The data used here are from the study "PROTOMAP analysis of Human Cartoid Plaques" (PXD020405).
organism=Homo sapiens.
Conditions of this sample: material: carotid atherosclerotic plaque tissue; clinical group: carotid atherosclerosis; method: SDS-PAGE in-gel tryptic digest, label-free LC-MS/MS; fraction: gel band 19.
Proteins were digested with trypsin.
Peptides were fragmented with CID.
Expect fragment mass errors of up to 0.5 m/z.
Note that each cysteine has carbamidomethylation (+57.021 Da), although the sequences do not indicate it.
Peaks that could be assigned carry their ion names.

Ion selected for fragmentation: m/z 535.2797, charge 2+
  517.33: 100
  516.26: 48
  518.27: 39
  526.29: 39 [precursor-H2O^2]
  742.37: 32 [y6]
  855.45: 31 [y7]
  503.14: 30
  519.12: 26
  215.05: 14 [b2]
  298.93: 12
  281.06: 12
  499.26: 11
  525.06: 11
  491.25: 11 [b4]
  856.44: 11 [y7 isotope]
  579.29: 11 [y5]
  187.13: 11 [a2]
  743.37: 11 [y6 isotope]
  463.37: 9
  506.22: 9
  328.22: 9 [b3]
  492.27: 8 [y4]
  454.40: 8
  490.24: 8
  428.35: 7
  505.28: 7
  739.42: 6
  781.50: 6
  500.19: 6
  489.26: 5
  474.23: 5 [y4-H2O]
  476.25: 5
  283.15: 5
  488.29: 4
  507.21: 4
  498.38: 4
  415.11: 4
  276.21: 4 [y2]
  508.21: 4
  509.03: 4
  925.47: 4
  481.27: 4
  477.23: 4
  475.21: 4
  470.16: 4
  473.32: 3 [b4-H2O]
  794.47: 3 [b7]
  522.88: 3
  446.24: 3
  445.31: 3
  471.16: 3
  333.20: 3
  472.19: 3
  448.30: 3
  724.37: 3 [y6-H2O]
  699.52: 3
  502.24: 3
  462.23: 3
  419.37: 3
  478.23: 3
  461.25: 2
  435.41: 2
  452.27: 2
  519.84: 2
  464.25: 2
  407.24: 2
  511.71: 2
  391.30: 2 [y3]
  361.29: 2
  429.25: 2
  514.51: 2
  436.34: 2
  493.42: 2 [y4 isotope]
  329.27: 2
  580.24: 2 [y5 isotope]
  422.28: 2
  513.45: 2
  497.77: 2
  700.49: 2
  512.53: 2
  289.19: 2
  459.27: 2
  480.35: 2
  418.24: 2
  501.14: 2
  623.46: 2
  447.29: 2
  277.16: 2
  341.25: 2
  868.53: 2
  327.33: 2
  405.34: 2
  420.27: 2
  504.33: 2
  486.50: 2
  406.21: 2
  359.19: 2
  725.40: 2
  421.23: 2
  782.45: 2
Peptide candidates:
1. TLIYSTN[Deamidated]TR (98%)
Bonds covered: 6 of 8
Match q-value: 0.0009
Taxon: Homo sapiens
Order taken from the database: T1-L2, T8-R9